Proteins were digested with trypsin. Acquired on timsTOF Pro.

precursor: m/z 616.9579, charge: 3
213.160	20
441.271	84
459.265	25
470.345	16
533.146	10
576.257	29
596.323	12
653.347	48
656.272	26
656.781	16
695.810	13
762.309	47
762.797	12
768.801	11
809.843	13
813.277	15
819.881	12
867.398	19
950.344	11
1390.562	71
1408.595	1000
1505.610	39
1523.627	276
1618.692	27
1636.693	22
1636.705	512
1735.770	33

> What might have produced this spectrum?
LVLDPC(+57.02)SNC(+57.02)HGHGQVR
Probability correct: 99%

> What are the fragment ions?
459.27 y4, 596.32 y5, 653.35 y6, 576.26 y10++, 656.27 y11++, 1408.60 y12, 1523.63 y13, 762.31 y13++, 1636.71 y14, 1735.77 y15, 213.16 b2, 441.27 b4, 695.81 b12++, 1390.56 y12-H2O, 1505.61 y13-H2O, 1618.69 y14-H2O, 809.84 y14-H2O++

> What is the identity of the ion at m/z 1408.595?
mz=1408.595; ion=y12; description=the last 12 residues (PCSNCHGHGQVR), charge 1+